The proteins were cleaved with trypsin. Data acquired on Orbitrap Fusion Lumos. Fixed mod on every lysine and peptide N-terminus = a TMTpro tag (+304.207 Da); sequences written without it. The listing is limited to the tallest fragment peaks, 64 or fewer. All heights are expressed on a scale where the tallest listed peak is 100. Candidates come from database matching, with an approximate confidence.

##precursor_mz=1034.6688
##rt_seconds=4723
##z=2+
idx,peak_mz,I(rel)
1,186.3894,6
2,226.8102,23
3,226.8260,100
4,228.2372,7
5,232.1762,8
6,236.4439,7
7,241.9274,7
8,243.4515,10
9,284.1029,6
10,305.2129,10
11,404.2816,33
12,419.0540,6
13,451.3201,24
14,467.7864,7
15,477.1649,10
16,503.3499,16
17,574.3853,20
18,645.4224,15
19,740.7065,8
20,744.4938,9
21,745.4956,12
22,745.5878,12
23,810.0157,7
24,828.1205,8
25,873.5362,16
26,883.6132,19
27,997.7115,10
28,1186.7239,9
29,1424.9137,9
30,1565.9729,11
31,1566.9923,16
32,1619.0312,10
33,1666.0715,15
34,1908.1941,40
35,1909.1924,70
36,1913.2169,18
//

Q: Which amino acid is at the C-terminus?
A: Lysine (K)

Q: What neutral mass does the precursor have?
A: 2067.323 Da, which is the difference m/z − 1.00728 multiplied by 2.

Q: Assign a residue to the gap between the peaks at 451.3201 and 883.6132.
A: The two peaks differ by 432.2931; this matches lysine (K) with a TMTpro tag, residue mass 432.3021.

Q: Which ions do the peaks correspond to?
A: 451.3201 y(1) +K, 883.6132 y(2) +K, 1565.9729 y(9), 404.2816 b(1) +V, 503.3499 b(2) +V, 574.3853 b(3) +A, 645.4224 b(4) +A, 744.4938 b(5) +V, 873.5362 b(6) +E, 305.2129 whole tag

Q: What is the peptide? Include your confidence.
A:
#1 VVAAVEAQLKK (confidence 0.99)